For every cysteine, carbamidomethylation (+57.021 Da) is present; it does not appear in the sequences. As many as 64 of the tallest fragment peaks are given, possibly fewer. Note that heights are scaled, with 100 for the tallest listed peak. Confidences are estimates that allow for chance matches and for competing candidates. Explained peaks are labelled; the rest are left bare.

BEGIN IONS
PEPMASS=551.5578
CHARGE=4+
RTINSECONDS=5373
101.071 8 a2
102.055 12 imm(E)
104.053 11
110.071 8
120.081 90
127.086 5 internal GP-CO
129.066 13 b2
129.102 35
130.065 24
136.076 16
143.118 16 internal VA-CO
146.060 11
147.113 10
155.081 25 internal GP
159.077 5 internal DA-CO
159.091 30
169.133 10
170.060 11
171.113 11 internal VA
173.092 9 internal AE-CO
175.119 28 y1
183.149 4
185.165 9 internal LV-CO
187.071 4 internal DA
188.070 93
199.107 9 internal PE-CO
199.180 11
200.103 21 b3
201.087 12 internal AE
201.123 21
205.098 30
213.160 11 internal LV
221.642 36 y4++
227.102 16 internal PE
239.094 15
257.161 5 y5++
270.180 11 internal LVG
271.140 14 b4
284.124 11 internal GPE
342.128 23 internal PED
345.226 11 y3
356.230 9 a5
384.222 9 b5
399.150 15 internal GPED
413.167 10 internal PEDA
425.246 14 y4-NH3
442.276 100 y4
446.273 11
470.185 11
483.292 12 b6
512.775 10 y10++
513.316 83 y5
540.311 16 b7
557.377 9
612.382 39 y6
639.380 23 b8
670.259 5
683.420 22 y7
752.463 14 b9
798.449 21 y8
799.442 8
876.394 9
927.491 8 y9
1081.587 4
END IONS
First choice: AGAALVGVLVAEAGPEDAVAPGLR 0.99
Mods: none | Molecular formula: C97H163N27O31 | Theoretical neutral mass: 2202.2008 Da | Bonds covered: 17 of 23 | From protein: Uncharacterized protein C2orf72 (C2orf72, A6NCS6) | Residues: 138-161 | Precursor neutral mass: 2202.202 Da | Order not shown by the fragments: A1-G2, V10-G14, G22-L23

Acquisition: Species sampled: Homo sapiens. Conditions of this sample: material: liver tissue; method: LC-MS/MS, Q Exactive HF. The peptides result from digestion with trypsin. Fragmentation type: HCD.